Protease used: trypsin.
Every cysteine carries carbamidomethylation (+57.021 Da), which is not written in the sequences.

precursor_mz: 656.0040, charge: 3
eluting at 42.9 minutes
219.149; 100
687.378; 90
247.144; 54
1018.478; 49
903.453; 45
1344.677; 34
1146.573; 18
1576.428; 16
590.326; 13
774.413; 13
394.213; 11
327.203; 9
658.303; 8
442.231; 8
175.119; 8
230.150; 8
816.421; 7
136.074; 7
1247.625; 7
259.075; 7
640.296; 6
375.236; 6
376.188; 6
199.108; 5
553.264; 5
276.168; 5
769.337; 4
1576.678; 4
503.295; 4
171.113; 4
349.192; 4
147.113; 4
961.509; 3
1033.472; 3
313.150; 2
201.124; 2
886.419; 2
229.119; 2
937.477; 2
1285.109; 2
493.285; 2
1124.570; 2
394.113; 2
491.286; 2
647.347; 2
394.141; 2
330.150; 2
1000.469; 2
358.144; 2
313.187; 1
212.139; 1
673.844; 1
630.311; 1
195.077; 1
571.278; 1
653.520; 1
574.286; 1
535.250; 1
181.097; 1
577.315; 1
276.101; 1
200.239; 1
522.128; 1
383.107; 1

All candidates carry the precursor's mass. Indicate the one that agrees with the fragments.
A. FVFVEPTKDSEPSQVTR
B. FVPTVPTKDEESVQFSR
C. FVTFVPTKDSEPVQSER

Chosen: A (FVFVEPTKDSEPSQVTR).

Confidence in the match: confident, 99%
Matched peaks:
* 171.113 = PT-CO internal
* 175.119 = y1
* 181.097 = PT-H2O internal
* 199.108 = PT internal
* 201.124 = VT internal
* 212.139 = TK-H2O internal
* 219.149 = a2
* 229.119 = VE internal
* 230.150 = TK internal
* 247.144 = b2
* 276.168 = y2
* 313.150 = PSQ internal
* 327.203 = PTK internal
* 375.236 = y3
* 376.188 = FVE internal
* 394.213 = b3
* 442.231 = PTKD internal
* 493.285 = b4
* 503.295 = y4
* 590.326 = y5
* 658.303 = PTKDSE internal
* 687.378 = y6
* 816.421 = y7
* 886.419 = y8-NH3
* 903.453 = y8
* 1000.469 = y9-H2O
* 1018.478 = y9
* 1146.573 = y10
* 1247.625 = y11
* 1344.677 = y12